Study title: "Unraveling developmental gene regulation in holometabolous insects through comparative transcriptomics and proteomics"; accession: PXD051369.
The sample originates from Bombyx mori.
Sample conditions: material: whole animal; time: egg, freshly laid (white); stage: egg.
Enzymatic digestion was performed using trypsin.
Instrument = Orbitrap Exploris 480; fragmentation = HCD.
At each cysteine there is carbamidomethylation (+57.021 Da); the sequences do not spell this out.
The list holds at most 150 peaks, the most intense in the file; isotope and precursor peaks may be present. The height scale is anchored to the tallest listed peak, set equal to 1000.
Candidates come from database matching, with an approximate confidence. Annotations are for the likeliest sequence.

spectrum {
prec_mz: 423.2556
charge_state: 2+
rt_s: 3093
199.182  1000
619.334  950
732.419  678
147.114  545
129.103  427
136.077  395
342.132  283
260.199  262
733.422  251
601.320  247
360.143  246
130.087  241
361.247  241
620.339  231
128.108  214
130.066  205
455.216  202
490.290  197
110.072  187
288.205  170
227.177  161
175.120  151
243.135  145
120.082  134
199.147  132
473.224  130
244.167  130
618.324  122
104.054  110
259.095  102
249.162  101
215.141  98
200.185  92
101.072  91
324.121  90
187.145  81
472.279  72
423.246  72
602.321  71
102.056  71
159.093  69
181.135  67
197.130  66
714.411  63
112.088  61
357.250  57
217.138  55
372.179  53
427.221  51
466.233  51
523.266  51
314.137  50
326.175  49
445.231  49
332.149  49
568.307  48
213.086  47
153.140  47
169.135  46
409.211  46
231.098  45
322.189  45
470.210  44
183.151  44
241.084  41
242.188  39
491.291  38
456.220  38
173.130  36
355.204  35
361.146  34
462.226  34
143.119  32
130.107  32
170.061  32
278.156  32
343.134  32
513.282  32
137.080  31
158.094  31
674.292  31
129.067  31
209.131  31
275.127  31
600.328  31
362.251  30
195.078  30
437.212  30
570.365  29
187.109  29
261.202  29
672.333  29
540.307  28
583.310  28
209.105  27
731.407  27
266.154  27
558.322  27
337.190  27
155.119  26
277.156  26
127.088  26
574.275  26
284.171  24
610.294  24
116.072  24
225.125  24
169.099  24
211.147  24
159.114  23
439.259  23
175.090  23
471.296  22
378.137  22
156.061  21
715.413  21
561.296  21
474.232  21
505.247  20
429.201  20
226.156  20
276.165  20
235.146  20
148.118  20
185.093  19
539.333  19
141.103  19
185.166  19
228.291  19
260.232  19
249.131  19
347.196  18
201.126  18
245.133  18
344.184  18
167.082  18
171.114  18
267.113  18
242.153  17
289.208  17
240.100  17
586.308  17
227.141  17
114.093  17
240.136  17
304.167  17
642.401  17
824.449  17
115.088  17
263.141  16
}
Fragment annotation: a2 199.182, y5 619.334, y6 732.419, y1 147.114, y1-H2O 129.103, int EET-H2O 342.132, y2 260.199, y6 iso1 733.422, y5-H2O 601.320, int EET 360.143, y1-NH3 130.087, y3 361.247, y5 iso1 620.339, y4 490.290, b2 227.177, int LE 243.135, int EE 259.095, int TI 215.141, a2 iso1 200.185, int TI-CO 187.145, y4-H2O 472.279, y5-H2O iso1 602.321, E immonium 102.056, int TI-H2O 197.130, y6-H2O 714.411, int LEE 372.179, int ETI-H2O 326.175, b5-H2O 568.307, int ET-H2O 213.086, int ET 231.098, int EE-H2O 241.084, y2-H2O 242.188, y4 iso1 491.291, int EET iso1 361.146, y1-H2O iso1 130.107, int EET-H2O iso1 343.134, y3 iso1 362.251, y2 iso1 261.202, a5 558.322, int LE-H2O 225.125, y6-H2O iso1 715.413, y1 iso1 148.118, int ETI 344.184, b5 586.308
Match: LLEETIK
Confidence: 0.99
Competing matches: none found
Modifications: none; Share of listed intensity explained: 59%; Bonds covered: 6 of 6; Measured neutral mass: 844.497 Da; Order taken from the database: none